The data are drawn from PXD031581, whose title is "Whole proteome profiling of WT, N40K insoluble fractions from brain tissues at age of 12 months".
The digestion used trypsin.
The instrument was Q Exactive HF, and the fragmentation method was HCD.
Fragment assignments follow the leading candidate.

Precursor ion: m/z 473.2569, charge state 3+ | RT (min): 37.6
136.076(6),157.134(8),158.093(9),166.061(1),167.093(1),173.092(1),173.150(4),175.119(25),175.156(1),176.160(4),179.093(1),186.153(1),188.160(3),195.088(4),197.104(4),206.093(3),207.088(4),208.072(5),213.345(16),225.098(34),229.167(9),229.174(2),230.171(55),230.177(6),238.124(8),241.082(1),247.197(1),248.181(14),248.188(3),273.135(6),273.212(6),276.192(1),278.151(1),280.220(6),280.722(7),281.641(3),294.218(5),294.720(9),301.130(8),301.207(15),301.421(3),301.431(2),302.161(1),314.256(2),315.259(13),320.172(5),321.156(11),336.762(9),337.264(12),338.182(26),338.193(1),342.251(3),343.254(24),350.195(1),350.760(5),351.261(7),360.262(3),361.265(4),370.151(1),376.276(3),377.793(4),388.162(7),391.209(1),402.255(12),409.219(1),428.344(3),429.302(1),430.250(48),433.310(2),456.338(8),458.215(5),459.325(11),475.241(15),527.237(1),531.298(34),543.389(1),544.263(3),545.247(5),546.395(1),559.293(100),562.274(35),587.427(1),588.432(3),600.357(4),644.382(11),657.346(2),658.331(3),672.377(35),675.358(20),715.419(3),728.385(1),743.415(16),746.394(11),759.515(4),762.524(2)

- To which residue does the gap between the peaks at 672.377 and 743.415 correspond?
  Observed difference: 71.038. Matching residue: alanine (A). Residue mass: 71.037.

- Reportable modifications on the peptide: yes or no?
  Yes. Mods: a TMT 6/10/11-plex tag on the N-terminus.

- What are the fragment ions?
  175.119	y(1) +R
338.182	y(2) +Y
475.241	y(3) +H
238.124	y(3) 2+
562.274	y(4) +S
281.641	y(4) 2+
675.358	y(5) +L
746.394	y(6) +A
301.207	b(1) +(tmt)-A
430.250	b(2) +E
559.293	b(3) +E
672.377	b(4) +L
743.415	b(5) +A
158.093	y(1)-NH3
320.172	y(2)-H2O
321.156	y(2)-NH3
458.215	y(3)-NH3
544.263	y(4)-H2O
545.247	y(4)-NH3
657.346	y(5)-H2O
658.331	y(5)-NH3
728.385	y(6)-H2O
273.212	a(1)
402.255	a(2)
531.298	a(3)
644.382	a(4)
715.419	a(5)
197.104	int SH-CO
207.088	int SH-H2O
225.098	int SH
273.135	int HY-CO
301.130	int HY
370.151	int SHY-H2O
388.162	int SHY
409.219	int ALSH
136.076	immonium Y
230.171	intact tag

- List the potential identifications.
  {"(tmt)-AEELALSHYR": "90%"}

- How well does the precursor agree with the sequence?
  Computed m/z 473.2594, giving -5.3 ppm error.